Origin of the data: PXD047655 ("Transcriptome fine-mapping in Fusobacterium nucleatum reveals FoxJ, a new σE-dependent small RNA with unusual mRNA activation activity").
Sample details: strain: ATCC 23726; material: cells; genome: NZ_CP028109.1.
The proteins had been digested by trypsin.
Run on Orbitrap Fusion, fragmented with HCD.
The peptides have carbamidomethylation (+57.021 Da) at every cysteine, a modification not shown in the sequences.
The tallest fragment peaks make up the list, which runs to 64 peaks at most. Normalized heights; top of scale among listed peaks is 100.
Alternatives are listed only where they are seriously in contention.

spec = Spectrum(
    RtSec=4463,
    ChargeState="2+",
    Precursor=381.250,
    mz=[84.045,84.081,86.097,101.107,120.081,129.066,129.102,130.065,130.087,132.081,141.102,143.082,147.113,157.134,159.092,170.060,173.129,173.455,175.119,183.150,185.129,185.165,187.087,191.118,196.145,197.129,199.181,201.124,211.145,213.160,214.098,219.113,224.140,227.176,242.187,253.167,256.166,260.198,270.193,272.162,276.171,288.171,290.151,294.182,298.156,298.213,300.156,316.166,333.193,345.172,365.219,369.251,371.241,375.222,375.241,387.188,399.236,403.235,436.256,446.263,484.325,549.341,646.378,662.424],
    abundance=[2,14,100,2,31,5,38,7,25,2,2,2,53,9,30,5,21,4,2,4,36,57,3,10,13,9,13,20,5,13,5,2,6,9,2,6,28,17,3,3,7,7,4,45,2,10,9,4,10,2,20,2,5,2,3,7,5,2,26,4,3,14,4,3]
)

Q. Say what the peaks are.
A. 86.097 (immonium L/I), 185.165 (a2), 147.113 (y1), 294.182 (y2), 129.102 (y1-H2O), 185.129 (int. IA), 120.081 (immonium F), 256.166 (int. IAA), 436.256 (y4), 130.087 (y1-NH3), 365.219 (y3), 549.341 (y5), 84.081 (immonium K-NH3), 199.181 (int. LI-CO), 213.160 (b2), 191.118 (int. AF-CO), 298.213 (int. LIA), 227.176 (int. LI), 157.134 (int. IA-CO), 276.171 (y2-H2O), 290.151 (int. AAF), 662.424 (y6), 143.082 (int. AA), 369.251 (int. LIAA), 219.113 (int. AF), 403.235 (int. IAAF), 101.107 (immonium K)

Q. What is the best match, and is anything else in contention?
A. {"VLIAAFK": "firm, 99%"}

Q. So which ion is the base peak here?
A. m/z 86.097 is due to immonium L/I, that is, the immonium ion of leucine or isoleucine.

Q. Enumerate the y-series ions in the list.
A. y1, y2, y3, y4, y5 and y6.